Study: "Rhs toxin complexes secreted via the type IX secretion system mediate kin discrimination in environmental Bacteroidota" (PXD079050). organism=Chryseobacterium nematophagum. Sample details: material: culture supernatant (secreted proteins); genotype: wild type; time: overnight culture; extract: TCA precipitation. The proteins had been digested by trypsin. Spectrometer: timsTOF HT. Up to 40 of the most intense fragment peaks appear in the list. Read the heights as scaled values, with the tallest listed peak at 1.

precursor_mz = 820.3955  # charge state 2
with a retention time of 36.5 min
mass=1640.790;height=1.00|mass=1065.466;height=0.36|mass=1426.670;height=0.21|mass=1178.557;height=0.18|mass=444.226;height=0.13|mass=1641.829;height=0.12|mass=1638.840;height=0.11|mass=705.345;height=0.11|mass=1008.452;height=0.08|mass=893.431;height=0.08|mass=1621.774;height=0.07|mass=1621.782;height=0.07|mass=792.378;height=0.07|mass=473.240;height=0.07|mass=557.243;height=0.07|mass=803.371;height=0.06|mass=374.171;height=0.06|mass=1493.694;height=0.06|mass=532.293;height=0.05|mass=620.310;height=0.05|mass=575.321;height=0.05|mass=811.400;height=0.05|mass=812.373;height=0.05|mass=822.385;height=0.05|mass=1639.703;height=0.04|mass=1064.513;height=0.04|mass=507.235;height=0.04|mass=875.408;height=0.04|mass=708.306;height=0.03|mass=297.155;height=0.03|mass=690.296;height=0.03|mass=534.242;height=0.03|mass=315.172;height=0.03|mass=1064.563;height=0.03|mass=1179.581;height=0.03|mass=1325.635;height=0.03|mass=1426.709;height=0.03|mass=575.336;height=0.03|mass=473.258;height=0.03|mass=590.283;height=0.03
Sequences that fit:
1. NVTFIGDTSGDSDAIK (0.99)
Mods: none | Elemental formula: C69H110N18O28 | Calculated monoisotopic mass: 1638.7737 Da | Matched intensity: 41% | Backbone bonds with an ion: 9 of 15 | Neutral mass: 1638.776 Da
Annotated peaks:
mass=1640.790;height=1.00 [none]|mass=1065.466;height=0.36 [y(11)]|mass=1426.670;height=0.21 [y(14)]|mass=1178.557;height=0.18 [y(12)]|mass=444.226;height=0.13 [b(4)-H2O]|mass=1641.829;height=0.12 [none]|mass=1638.840;height=0.11 [none]|mass=705.345;height=0.11 [y(7)]|mass=1008.452;height=0.08 [y(10)]|mass=893.431;height=0.08 [y(9)]|mass=1621.774;height=0.07 [none]|mass=1621.782;height=0.07 [none]|mass=792.378;height=0.07 [y(8)]|mass=473.240;height=0.07 [none]|mass=557.243;height=0.07 [none]|mass=803.371;height=0.06 [none]|mass=374.171;height=0.06 [none]|mass=1493.694;height=0.06 [b(15)]|mass=532.293;height=0.05 [none]|mass=620.310;height=0.05 [none]|mass=575.321;height=0.05 [b(5)]|mass=811.400;height=0.05 [prec-H2O 2+]|mass=812.373;height=0.05 [none]|mass=822.385;height=0.05 [none]|mass=1639.703;height=0.04 [none]|mass=1064.513;height=0.04 [none]|mass=507.235;height=0.04 [none]|mass=875.408;height=0.04 [y(9)-H2O]|mass=708.306;height=0.03 [none]|mass=297.155;height=0.03 [b(3)-H2O]|mass=690.296;height=0.03 [none]|mass=534.242;height=0.03 [none]|mass=315.172;height=0.03 [b(3)]|mass=1064.563;height=0.03 [none]|mass=1179.581;height=0.03 [none]|mass=1325.635;height=0.03 [y(13)]|mass=1426.709;height=0.03 [none]|mass=575.336;height=0.03 [none]|mass=473.258;height=0.03 [none]|mass=590.283;height=0.03 [none]